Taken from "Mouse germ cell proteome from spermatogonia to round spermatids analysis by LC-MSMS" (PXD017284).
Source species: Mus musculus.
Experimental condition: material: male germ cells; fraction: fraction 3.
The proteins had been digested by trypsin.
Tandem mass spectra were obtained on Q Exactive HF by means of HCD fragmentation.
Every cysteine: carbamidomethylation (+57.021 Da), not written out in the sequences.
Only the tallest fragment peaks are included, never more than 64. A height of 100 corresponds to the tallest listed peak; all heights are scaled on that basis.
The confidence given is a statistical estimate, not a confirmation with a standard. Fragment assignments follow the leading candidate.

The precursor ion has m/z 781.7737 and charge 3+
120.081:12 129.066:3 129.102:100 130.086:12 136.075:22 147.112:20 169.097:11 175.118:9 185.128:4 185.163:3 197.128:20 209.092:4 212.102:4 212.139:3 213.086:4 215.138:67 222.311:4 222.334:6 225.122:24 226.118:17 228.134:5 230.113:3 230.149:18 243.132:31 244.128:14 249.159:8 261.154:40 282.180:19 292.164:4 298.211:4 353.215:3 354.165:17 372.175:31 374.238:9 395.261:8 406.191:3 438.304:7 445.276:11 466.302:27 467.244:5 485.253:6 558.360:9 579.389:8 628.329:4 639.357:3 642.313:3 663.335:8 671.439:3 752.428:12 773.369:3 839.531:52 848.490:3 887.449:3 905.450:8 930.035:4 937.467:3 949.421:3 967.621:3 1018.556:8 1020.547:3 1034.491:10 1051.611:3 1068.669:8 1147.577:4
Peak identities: y1 = 147.112 | y2 = 261.154 | y3 = 374.238 | y4 = 445.276 | y5 = 558.360 | y6 = 671.439 | y8 = 839.531 | y9 = 967.621 | y10 = 1068.669 | y15(2+) = 848.490 | y16(2+) = 930.035 | b2 = 243.132 | b3 = 372.175 | b4 = 485.253 | b7 = 905.450 | b8 = 1034.491 | b9 = 1147.577 | y1-H2O = 129.102 | y1-NH3 = 130.086 | y2-NH3 = 244.128 | b2-H2O = 225.122 | b3-H2O = 354.165 | b4-H2O = 467.244 | b7-H2O = 887.449 | a2 = 215.138 | PA internal = 169.097 | AL internal = 185.128 | QT-H2O internal = 212.102 | TK-H2O internal = 212.139 | IN internal = 228.134 | QT internal = 230.113 | TK internal = 230.149 | PAL internal = 282.180 | YK internal = 292.164 | ALL internal = 298.211 | PALL internal = 395.261 | PALLA internal = 466.302 | Y immonium = 136.075
Proposed peptide: ELELYKEELQTKPALLAINK, 0.99
Modifications: none | Elemental formula: C107H179N25O33 | Cleavages seen: 16 of 19 | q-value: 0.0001 | Source protein: GTP-binding protein 10 (Gtpbp10, Q8K013) | Precursor neutral mass: 2342.299 Da